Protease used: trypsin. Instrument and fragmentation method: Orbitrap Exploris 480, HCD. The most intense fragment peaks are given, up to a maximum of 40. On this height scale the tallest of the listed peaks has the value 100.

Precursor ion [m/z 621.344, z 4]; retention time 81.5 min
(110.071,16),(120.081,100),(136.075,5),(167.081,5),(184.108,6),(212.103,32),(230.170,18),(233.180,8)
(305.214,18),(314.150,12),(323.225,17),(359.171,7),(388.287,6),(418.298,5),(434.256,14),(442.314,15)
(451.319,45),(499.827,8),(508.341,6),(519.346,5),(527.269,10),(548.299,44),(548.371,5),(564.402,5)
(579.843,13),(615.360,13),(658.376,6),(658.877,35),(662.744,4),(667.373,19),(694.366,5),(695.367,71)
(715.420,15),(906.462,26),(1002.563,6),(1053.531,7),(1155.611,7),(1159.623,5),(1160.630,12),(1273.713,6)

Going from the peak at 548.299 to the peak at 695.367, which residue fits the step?
The interval measures 147.068 and matches phenylalanine (F), residue mass 147.068.

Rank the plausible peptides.
[TMTpro]-ENFPNFLSAC[Carbamidomethyl]DK[TMTpro]K[TMTpro]
Certainty: secure, 99%

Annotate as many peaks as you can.
120.081 (F immonium), 184.108 (int. PN-CO), 212.103 (int. PN), 305.214 (intact tag), 359.171 (int. NFP), 434.256 (b1), 442.314 (y2(2+)), 451.319 (y1), 499.827 (y3(2+)), 548.299 (b2), 579.843 (y4(2+)), 615.360 (y5(2+)), 658.877 (y6(2+)), 667.373 (a3), 695.367 (b3), 715.420 (y7(2+)), 906.462 (b5), 1053.531 (b6)

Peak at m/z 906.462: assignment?
The peak at m/z 906.462 is the ion b5, which here means the first 5 residues (ENFPN), charge 1+.

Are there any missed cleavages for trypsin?
1, C-terminal to K12.